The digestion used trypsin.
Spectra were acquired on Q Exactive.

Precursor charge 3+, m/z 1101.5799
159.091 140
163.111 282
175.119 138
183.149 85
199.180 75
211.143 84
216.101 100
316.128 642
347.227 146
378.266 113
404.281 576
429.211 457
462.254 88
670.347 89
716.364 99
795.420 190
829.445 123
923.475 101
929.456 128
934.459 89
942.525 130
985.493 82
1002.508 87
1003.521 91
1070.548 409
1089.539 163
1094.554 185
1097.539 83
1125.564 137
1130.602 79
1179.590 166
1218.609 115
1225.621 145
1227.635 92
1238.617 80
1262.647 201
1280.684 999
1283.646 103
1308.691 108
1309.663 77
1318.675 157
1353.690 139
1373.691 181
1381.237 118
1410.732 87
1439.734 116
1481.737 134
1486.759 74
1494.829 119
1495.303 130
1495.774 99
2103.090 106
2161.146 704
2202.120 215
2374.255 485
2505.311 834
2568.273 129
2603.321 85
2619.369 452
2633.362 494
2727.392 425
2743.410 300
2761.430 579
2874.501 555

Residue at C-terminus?
Residue: lysine (K).

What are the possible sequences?
1. WELLQQMNVGTRPINLEPIFQGYIDSLK (near certain)

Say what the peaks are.
y3+ 347.23 | y4+ 462.25 | y7+ 795.42 | y8+ 923.48 | y9+ 1070.55 | y11+ 1280.68 | y19+ 2161.15 | y20++ 1130.60 | y21+ 2374.26 | y22+ 2505.31 | y23+ 2633.36 | y24+ 2761.43 | y25+ 2874.50 | b2+ 316.13 | b3+ 429.21 | b5+ 670.35 | b7+ 929.46 | y23-NH3++ 1308.69 | y24-H2O+ 2743.41 | b17-NH3++ 1003.52 | PI-CO internal 183.15 | PI internal 211.14 | W immonium 159.09